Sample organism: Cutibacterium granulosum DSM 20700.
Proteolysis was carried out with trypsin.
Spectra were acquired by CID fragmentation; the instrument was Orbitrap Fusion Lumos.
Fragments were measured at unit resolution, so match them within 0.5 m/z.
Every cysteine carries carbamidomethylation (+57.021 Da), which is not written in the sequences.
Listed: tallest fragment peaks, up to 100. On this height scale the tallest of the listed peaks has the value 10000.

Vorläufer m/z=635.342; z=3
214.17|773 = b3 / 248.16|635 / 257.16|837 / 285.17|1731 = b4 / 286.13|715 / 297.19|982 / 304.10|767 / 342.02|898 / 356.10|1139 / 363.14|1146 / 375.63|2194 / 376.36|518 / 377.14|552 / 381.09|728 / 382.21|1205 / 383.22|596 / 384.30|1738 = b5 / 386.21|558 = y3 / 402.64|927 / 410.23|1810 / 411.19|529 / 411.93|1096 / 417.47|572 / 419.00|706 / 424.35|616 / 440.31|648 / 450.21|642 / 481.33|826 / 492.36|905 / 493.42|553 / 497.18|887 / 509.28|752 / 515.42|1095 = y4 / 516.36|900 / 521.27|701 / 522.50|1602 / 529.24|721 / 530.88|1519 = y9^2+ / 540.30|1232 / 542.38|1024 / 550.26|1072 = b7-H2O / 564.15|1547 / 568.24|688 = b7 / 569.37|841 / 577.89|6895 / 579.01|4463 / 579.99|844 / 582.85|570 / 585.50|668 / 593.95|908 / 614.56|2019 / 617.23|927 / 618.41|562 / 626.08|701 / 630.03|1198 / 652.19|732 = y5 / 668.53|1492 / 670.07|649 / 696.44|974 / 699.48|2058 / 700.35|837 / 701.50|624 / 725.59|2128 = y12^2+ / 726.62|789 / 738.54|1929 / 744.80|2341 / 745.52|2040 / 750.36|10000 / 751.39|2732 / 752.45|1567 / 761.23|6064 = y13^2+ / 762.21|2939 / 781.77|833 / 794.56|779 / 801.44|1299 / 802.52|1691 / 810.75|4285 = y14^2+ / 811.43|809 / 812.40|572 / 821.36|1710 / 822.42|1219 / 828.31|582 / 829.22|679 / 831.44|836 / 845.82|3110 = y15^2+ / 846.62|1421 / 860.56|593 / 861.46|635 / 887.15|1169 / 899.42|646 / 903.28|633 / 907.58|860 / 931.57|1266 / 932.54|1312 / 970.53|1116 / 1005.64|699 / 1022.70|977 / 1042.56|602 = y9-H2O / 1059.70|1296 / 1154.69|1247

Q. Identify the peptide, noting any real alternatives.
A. GGVAVALYLASHLHEPNR
How sure: 99%

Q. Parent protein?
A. Succinyl-diaminopimelate desuccinylase (H641_07572, U1GFT1), residues 109 to 126.